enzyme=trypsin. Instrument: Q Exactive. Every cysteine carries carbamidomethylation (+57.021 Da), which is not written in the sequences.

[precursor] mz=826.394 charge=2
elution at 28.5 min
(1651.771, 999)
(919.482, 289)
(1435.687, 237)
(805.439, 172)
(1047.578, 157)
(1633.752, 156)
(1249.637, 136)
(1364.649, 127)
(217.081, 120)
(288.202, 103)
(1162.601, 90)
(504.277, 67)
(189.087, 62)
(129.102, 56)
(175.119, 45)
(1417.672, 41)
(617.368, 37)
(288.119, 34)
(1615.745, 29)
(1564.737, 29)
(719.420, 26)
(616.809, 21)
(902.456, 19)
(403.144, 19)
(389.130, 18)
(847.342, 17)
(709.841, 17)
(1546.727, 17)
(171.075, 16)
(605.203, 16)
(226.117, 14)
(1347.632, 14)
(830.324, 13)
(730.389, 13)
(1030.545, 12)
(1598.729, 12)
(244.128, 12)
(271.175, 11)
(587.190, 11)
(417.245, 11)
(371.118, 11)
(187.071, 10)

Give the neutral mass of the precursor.
It is 1650.773 Da, since (m/z − 1.00728) × 2 gives that value.

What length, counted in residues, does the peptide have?
It contains 15 residues.

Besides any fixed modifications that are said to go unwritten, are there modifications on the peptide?
No.

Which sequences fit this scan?
SEADSDKNSTISELR
Conf.: 0.99

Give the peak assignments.
m/z 1651.771: p
m/z 919.482: y8
m/z 1435.687: y13
m/z 805.439: y7
m/z 1047.578: y9
m/z 1249.637: y11
m/z 217.081: b2
m/z 288.202: y2
m/z 1162.601: y10
m/z 504.277: y4
m/z 189.087: a2
m/z 175.119: y1
m/z 288.119: b3
m/z 1564.737: y14
m/z 616.809: y11-17(2+)
m/z 902.456: y8-17
m/z 403.144: b4
m/z 389.130: int. ADSD
m/z 847.342: b8
m/z 709.841: y13-17(2+)
m/z 1546.727: y14-18
m/z 605.203: b6
m/z 1347.632: y12-17
m/z 1030.545: y9-17
m/z 244.128: int. DK
m/z 271.175: y2-17
m/z 587.190: b6-18
m/z 417.245: y3
m/z 187.071: int. AD

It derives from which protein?
Desmoplakin (Dsp, E9Q557), residues 1751 to 1765.

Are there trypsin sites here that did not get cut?
The missed-cleavage count is 1, with no cut after K7.

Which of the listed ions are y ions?
y1, y2, y3, y4, y7, y8, y9, y10, y11, y13 and y14.